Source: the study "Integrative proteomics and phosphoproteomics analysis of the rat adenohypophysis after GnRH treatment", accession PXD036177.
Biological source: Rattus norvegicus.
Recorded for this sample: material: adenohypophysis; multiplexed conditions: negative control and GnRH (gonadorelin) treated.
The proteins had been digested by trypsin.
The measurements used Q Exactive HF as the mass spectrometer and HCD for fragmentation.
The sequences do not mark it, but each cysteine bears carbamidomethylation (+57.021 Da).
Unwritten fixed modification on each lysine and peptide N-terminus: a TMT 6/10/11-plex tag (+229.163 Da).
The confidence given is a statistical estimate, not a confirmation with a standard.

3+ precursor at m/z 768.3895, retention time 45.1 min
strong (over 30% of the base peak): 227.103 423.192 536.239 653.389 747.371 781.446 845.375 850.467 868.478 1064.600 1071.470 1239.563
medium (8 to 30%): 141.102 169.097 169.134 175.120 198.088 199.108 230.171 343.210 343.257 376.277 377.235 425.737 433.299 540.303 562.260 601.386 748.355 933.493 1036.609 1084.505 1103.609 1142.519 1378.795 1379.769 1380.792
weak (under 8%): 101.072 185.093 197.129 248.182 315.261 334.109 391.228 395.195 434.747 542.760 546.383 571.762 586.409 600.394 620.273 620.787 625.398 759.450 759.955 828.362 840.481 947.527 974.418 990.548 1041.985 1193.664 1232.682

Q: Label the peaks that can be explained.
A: 175.12 -> y1 +R, 562.26 -> y5, 845.38 -> y8 +PGE, 423.19 -> y8²⁺, 974.42 -> y9 +E, 1071.47 -> y10 +P, 536.24 -> y10²⁺, 1142.52 -> y11 +A, 571.76 -> y11²⁺, 1239.56 -> y12 +P, 540.30 -> b2 +FY, 653.39 -> b3 +I, 781.45 -> b4 +Q, 868.48 -> b5 +S, 1064.60 -> b7 +PV, 1232.68 -> b9 +PA, 850.47 -> b5-H2O, 947.53 -> b6-H2O, 625.40 -> a3, 840.48 -> a5, 1036.61 -> a7, 141.10 -> PA-CO internal, 169.10 -> PA internal, 169.13 -> PV-CO internal, 185.09 -> SP internal, 197.13 -> PV internal, 199.11 -> PE-CO internal, 227.10 -> PE internal, 395.20 -> PAPE internal, 101.07 -> imm Q, 230.17 -> tag ion

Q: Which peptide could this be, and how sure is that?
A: {"FYIQSPVPAPEPGENTGDR": "99%"}